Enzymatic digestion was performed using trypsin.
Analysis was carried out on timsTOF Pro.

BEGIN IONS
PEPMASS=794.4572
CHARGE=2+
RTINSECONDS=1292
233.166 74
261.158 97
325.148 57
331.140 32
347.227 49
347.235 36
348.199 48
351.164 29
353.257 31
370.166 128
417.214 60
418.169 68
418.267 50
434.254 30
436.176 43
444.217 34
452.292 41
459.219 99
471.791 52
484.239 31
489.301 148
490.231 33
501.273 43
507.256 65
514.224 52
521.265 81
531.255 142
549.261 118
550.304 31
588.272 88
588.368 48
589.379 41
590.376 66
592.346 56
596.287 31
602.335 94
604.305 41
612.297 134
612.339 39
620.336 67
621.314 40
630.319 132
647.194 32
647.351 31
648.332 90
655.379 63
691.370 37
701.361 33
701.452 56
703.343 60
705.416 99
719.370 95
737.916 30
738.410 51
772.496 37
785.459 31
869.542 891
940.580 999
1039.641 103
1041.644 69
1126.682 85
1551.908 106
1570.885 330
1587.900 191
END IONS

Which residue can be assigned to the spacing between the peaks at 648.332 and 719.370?
The spacing comes out at 71.038. That corresponds to alanine (A), residue mass 71.037.

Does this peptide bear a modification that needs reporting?
No, there is none to report.

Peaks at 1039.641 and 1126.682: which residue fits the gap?
The gap is 87.041, which matches serine (S), residue mass 87.032.

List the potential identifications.
  LFSNSVAPAIVAASIK: confident, 99%

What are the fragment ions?
y3 = 347.227, y4 = 418.267, y5 = 489.301, y6 = 588.368, y7 = 701.452, y8 = 772.496, y9 = 869.542, y10 = 940.580, y11 = 1039.641, y12 = 1126.682, y15++ = 737.916, b2 = 261.158, b5 = 549.261, b6 = 648.332, b7 = 719.370, y14-H2O++ = 655.379, b4-H2O = 444.217, b5-H2O = 531.255, b6-H2O = 630.319, b7-H2O = 701.361, a2 = 233.166, a6 = 620.336, a7 = 691.370, precursor-H2O++ = 785.459, precursor = 1587.900

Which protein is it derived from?
2-amino-3-ketobutyrate coenzyme A ligase (kbl, B2ULD3), residues 273 to 288.

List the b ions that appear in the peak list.
b2, b5, b6 and b7.

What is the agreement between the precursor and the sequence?
The calculated m/z equals 794.4589; accordingly, the error equals -2.1 ppm.